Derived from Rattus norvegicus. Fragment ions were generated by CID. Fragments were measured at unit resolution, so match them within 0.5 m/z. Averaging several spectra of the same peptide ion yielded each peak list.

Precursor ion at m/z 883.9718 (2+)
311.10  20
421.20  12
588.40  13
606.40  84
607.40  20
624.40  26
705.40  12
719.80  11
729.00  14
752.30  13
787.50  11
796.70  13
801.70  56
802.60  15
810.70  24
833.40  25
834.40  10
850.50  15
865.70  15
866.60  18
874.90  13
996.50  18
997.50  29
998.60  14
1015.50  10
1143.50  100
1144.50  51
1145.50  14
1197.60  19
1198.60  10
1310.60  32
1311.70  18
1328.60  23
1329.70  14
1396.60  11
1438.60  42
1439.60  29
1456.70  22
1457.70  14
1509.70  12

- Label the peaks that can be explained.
  1143.50 [y9]; 606.40 [b6-H2O]; 1144.50 [y9 iso1]; 1438.60 [b13-H2O]; 1310.60 [b12-H2O]; 997.50 [b9-H2O]; 1439.60 [b13-H2O iso1]; 624.40 [b6]; 1328.60 [b12]; 1456.70 [b13]; 311.10 [y2]; 1197.60 [b11-H2O]; 850.50 [b8-H2O]; 1457.70 [b13 iso1]; 729.00 [b13 2+]; 1329.70 [b12 iso1]; 998.60 [b9-H2O iso1]; 874.90 [precursor-H2O 2+]; 752.30 [y6]; 1509.70 [y13]; 421.20 [y3-H2O]; 1396.60 [y12]; 1015.50 [b9]

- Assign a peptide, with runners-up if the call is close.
  EKLGPVPFFSLLQYE, very strong

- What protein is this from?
  Adenine phosphoribosyltransferase (Aprt, P36972), residues 166 to 180.

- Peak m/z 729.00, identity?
  The m/z 729.00 peak is b13 2+, meaning the first 13 residues (EKLGPVPFFSLLQ), charge 2+.

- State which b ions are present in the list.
  b6, b9, b12 and b13.